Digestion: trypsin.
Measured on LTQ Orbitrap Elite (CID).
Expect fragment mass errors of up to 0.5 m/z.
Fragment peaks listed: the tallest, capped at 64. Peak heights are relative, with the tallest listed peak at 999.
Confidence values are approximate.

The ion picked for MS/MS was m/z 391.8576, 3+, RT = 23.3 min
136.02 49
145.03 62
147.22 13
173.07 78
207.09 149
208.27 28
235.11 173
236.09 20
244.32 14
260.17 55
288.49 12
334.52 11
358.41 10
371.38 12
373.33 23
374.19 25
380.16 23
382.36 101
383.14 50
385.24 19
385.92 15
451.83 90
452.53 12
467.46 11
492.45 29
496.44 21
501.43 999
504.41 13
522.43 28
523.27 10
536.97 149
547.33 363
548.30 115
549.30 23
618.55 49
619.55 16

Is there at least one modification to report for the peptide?
No.

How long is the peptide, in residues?
Residues: 10.

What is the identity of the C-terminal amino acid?
Lysine, i.e. K.

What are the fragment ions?
496.44 y4+ | 451.83 y7++ | 501.43 y8++ | 536.97 y9++ | 173.07 b2+ | 145.03 a2+ | 136.02 immonium Y

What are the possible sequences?
TAVDYQDHPK (confidence 0.99)